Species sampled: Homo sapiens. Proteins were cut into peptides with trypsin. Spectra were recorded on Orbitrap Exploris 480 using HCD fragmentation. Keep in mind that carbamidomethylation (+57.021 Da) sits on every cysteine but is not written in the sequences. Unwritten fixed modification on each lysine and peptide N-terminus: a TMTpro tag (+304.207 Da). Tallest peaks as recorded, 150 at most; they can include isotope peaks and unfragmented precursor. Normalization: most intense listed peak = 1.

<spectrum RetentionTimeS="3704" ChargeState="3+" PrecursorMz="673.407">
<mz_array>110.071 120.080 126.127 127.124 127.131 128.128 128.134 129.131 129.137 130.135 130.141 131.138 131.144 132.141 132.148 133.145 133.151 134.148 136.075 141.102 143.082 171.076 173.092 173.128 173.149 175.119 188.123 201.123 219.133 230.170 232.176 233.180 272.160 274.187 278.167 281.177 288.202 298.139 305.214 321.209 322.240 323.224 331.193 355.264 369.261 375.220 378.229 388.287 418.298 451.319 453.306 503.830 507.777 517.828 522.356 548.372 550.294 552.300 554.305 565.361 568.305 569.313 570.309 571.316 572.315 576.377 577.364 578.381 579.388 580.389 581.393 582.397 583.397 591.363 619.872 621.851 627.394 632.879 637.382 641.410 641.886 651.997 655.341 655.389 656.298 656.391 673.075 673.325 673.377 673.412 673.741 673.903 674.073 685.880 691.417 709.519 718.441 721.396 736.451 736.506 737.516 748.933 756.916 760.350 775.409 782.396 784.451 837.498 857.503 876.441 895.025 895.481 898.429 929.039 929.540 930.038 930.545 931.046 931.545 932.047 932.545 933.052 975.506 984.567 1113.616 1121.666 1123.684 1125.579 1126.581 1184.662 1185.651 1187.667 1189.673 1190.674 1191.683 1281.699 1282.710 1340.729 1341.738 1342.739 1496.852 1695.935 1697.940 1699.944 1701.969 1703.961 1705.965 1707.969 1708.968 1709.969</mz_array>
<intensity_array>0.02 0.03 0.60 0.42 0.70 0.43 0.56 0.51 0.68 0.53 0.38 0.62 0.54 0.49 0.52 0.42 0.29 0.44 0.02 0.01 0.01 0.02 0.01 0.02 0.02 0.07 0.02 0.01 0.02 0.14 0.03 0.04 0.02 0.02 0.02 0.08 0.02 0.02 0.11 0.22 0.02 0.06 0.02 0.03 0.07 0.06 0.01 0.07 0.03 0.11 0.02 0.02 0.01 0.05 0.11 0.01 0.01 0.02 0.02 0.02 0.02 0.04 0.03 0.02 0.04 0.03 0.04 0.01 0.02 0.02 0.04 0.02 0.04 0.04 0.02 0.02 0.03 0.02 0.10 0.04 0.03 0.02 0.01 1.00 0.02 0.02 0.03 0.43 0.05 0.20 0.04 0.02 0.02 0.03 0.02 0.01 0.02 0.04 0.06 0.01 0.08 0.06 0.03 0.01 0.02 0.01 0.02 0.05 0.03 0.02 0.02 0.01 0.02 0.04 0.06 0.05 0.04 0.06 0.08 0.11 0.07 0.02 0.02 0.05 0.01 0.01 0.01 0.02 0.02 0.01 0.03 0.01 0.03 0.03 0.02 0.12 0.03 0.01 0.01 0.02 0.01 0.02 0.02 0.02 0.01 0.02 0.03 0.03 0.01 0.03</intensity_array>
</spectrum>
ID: KPAEFTVDAK
How sure: 0.99
Calculated mass: 2017.2030 Da; Explained intensity: 66%; Cleavages seen: 8 of 9; Protein: Filamin-A (FLNA, P21333)
Annotated peaks: 127.131 (tag reporter), 129.137 (tag reporter), 131.138 (tag reporter), 126.127 (tag reporter), 128.134 (tag reporter), 131.144 (tag reporter), 130.135 (tag reporter), 132.148 (tag reporter), 129.131 (tag reporter), 132.141 (tag reporter), 134.148 (tag reporter), 128.128 (tag reporter), 133.145 (tag reporter), 127.124 (tag reporter), 130.141 (tag reporter), 133.151 (tag reporter), 1281.699 (y9), 522.356 (y2), 451.319 (y1), 305.214 (whole tag), 637.382 (y3), 737.516 (b1), 369.261 (b1 2+), 748.933 (b8 2+), 736.451 (y4), 837.498 (y5), 517.828 (b4 2+), 984.567 (y6), 591.363 (b5 2+), 641.886 (b6 2+), 1282.710 (y9 13C), 120.080 (Imm-F), 298.139 (PAE internal), 691.417 (b7 2+), 718.441 (y4-H2O), 784.451 (b9 2+), 632.879 (b6-H2O 2+), 453.306 (b3 2+), 1113.616 (y7), 709.519 (a1), 1496.852 (b8)